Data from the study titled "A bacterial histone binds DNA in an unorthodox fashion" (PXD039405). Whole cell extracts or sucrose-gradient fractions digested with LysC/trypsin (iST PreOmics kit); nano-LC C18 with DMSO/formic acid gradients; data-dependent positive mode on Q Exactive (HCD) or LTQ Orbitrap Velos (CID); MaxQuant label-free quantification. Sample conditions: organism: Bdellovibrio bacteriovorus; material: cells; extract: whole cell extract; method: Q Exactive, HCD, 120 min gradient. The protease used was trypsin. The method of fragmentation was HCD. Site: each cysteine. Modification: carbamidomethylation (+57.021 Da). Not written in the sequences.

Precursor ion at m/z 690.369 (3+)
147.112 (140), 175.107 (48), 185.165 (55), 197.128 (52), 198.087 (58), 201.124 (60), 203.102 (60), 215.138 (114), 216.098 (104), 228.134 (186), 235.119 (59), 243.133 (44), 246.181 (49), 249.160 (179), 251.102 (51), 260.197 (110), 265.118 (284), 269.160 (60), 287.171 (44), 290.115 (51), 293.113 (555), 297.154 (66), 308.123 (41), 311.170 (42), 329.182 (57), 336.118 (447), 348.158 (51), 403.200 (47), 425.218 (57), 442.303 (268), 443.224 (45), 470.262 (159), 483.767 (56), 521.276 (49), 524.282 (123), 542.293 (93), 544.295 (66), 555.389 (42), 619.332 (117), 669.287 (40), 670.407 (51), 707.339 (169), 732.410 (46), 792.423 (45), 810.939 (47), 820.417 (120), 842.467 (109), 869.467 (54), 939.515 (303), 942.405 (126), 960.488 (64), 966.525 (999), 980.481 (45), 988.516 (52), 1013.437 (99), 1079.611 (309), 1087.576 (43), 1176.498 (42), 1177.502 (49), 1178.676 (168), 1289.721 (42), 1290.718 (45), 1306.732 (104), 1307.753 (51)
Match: GDYLGGTVQVIPHITEEIK
Confidence in the match: firm, 99%
Lower-ranked matches: -
PTMs: none
Calculated mass: 2068.0841 Da
Matched intensity: 45%
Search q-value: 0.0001
Protein: CTP synthase (pyrG, Q6MPP0)
Location: 106-124
Species: Bdellovibrio bacteriovorus
Neutral mass: 2068.085 Da
Order not fixed by the main ion series: G1-Y3, G5-V8, T15-E17
Peak labels: 147.112 -> y1, 260.197 -> y2, 619.332 -> y5, 732.410 -> y6, 869.467 -> y7, 966.525 -> y8, 483.767 -> y8 2+, 1079.611 -> y9, 1178.676 -> y10, 1306.732 -> y11, 810.939 -> y15 2+, 336.118 -> b3, 1289.721 -> y11-NH3, 308.123 -> a3, 198.087 -> int GGT-H2O, 216.098 -> int GGT, 228.134 -> int LGG, 311.170 -> int TVQ-H2O, 329.182 -> int TVQ, 707.339 -> int PHITEE, 1290.718 -> y11-NH3 iso1
Probable co-eluting peptide: TTYASWDEFMK (2+), giving 203.102 -> b2, 425.218 -> y3, 669.287 -> y5, 942.405 -> y7, 1013.437 -> y8, 1176.498 -> y9